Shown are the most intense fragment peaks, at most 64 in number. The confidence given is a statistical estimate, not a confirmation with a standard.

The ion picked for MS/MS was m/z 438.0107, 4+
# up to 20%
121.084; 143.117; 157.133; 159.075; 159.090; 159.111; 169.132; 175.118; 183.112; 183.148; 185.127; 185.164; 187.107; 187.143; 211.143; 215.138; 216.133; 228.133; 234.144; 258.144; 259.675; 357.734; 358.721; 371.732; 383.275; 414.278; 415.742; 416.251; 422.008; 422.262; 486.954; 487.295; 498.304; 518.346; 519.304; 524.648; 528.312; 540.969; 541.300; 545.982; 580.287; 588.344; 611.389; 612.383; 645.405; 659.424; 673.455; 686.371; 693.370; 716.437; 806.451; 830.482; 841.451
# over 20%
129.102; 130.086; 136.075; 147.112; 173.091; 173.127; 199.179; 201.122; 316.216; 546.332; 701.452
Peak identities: y_1 +K = 147.112; y_2 +S = 234.144; y_6 = 645.405; y_7 +A = 716.437; y_7++ = 358.721; y_8 +N = 830.482; y_8++ = 415.742; y_14+++ = 545.982; b_3 +LLR = 383.275; b_4 +Y = 546.332; b_5 +L = 659.424; b_6 +M[+15.9949] = 806.451; y_1-H2O = 129.102; y_1-NH3 = 130.086; y_2-H2O = 216.133; a_2 = 199.179; a_4 = 518.346; prec-CH4SO++++ = 422.008; int(RYLM[+15.9949]) = 580.287; Imm-Y = 136.075; prec-CH4SO++++ iso1 = 422.262
Proposed peptides:
1) LLRYLM[+15.9949]LNAGRVVSK (confident, 99%)
Mods: oxidation on M6 | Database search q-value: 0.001 | Measured neutral mass: 1748.014 Da

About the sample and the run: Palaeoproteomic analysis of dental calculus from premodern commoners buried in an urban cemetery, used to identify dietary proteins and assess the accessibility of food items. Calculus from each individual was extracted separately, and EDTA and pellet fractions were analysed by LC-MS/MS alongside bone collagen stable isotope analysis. The sample: organism: Homo sapiens; material: dental calculus (archaeological). Digestion enzyme: trypsin. Acquisition: HCD on Q Exactive Plus.